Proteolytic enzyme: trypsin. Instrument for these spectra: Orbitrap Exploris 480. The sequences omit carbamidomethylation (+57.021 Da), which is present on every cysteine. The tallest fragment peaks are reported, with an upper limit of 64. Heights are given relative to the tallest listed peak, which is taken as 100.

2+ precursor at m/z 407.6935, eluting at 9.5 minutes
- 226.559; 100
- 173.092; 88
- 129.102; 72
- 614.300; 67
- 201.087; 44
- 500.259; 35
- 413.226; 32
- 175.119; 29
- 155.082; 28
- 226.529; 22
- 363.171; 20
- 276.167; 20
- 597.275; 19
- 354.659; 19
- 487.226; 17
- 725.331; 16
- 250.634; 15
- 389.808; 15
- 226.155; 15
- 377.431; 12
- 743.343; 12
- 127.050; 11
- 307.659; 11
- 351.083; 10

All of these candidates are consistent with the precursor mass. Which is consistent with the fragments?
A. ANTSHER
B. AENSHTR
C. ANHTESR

Answer: B
b and y ions with a match: 2 for A, 8 for B and 2 for C.

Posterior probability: 99%
Marked peaks: y1+ +R 175.119; y2+ +T 276.167; y3+ +H 413.226; y4+ +S 500.259; y4++ 250.634; y5+ +N 614.300; y6+ +E 743.343; b2+ +AE 201.087; y5-NH3+ 597.275; y6-H2O+ 725.331; y6-H2O++ 363.171; a2+ 173.092